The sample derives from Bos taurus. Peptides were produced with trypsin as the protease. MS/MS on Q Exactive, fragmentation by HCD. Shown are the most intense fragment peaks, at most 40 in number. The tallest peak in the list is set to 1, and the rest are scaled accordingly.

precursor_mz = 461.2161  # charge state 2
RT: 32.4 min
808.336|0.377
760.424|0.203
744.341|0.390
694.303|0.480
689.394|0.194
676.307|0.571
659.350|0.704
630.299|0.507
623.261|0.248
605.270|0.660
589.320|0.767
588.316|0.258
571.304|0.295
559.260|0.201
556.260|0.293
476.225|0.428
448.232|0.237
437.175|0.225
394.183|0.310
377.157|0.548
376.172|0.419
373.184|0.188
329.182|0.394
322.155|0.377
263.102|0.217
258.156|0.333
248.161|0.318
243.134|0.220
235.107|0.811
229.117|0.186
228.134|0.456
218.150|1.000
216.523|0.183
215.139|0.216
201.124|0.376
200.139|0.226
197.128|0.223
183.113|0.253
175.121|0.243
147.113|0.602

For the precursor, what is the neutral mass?
920.418 Da; that is (m/z − 1.00728) times 2.

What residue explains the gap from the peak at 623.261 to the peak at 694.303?
Taking the difference yields 71.042, in agreement with alanine (A), residue mass 71.037.

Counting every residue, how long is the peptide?
7 residues in total.

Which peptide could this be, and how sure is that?
1) INAWDM(+15.99)R (secure)

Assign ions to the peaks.
ion	m/z
y1	175.12
y2	322.16
y3	437.18
y4	623.26
y5	694.30
y6	808.34
b2	228.13
y2-CH4SO	258.16
y3-CH4SO	373.18
y4-CH4SO	559.26
y5-CH4SO	630.30
y6-CH4SO	744.34
a2	200.14

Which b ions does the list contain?
b2.

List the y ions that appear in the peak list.
y1, y2, y3, y4, y5 and y6.

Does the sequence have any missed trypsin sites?
No.